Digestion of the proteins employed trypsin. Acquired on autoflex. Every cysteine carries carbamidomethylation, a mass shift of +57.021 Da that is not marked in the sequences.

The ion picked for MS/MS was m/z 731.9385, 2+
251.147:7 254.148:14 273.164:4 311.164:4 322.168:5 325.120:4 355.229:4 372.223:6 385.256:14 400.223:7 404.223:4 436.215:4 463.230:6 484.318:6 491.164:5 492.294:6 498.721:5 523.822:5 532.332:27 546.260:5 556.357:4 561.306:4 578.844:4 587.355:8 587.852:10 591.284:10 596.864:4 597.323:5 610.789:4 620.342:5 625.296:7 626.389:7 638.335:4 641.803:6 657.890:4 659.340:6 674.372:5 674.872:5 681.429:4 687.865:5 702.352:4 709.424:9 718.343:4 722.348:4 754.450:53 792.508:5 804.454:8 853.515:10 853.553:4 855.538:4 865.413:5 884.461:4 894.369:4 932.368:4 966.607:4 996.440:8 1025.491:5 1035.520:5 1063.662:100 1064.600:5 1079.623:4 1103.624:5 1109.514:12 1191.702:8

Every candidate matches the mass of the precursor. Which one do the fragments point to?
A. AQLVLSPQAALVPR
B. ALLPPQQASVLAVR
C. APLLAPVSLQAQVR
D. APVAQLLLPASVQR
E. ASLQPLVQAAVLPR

E, sequence ASLQPLVQAAVLPR. Count the b and y ions that match: 5 for A, 0 for B, 0 for C, 0 for D and 11 for E.

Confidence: 0.99
Annotation: 254.148 b_3-H2O, 372.223 a_4, 385.256 y_3, 400.223 b_4, 484.318 y_4, 523.822 y_10-NH3 2+, 532.332 y_10 2+, 587.852 y_11-NH3 2+, 626.389 y_6, 681.429 a_7, 709.424 b_7, 754.450 y_7, 853.515 y_8, 966.607 y_9, 1063.662 y_10, 1191.702 b_12